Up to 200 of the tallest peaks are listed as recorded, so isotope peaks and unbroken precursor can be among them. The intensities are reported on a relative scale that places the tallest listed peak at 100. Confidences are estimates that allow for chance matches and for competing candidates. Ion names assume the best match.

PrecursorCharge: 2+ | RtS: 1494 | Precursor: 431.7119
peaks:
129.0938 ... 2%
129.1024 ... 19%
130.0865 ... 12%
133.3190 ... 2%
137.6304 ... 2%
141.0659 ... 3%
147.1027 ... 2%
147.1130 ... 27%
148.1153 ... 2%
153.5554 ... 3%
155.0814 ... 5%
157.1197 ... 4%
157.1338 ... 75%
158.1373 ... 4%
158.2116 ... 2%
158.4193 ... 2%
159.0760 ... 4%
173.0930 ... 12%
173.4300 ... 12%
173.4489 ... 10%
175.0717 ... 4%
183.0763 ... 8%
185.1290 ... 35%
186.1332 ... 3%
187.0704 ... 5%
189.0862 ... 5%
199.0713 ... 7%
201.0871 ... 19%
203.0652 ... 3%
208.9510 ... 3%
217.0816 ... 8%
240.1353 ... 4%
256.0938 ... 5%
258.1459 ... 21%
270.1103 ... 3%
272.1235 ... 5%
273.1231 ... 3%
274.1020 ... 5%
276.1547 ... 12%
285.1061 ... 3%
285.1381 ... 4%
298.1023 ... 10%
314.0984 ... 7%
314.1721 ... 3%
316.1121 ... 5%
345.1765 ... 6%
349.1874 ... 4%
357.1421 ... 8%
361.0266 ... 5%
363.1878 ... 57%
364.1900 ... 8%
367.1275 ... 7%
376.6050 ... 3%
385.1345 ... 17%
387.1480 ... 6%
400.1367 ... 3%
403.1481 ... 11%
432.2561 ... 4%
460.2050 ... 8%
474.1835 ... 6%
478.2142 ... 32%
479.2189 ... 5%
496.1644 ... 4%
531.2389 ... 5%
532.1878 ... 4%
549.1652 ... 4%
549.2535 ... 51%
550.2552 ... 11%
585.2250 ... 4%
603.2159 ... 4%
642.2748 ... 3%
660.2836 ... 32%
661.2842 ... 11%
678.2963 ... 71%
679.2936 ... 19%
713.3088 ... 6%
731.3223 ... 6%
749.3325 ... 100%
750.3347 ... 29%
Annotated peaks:
- y7+, 749.3325
- a2+, 157.1338
- y6+, 678.2963
- y3+, 363.1878
- y5+, 549.2535
- b2+, 185.1290
- y6-H2O+, 660.2836
- y4+, 478.2142
- y7+ isotope, 750.3347
- y1+, 147.1130
- y2-H2O+, 258.1459
- y1-H2O+, 129.1024
- y6+ isotope, 679.2936
- int. AE, 201.0871
- y2+, 276.1547
- int. AE-CO, 173.0930
- y1-NH3+, 130.0865
- y5+ isotope, 550.2552
- y6-H2O+ isotope, 661.2842
- int. EADS, 403.1481
- int. EAD-H2O, 298.1023
- int. AE-H2O, 183.0763
- y3+ isotope, 364.1900
- int. SE, 217.0816
- y4-H2O+, 460.2050
- int. SE-H2O, 199.0713
- y3-H2O+, 345.1765
- y7-H2O+, 731.3223
- int. EAD, 316.1121
- int. ADS-H2O, 256.0938
- int. ADS, 274.1020
- int. AEA, 272.1235
- y4+ isotope, 479.2189
- y5-H2O+, 531.2389
- int. AD, 187.0704
- int. SE-CO, 189.0862
- int. AD-CO, 159.0760
- int. DS-CO, 175.0717
- a2+ isotope, 158.1373
- b3+, 314.1721
- b2+ isotope, 186.1332
- int. DS, 203.0652
- y1+ isotope, 148.1153
Putative IDs:
1. LAEADSEK (confident, 99%)
Modified residues: none
Molecular formula: C35H59N9O16
Calculated monoisotopic mass: 861.4080 Da
Cleavages seen: 7 of 7
Neutral mass: 861.409 Da

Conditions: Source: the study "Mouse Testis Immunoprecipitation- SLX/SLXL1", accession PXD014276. The biological material was derived from Mus musculus. Experimental condition: material: testis lysate; treatment: SLX/SLXL1 antibody immunoprecipitation. Proteolysis was carried out with trypsin. The peptide ions were fragmented by HCD.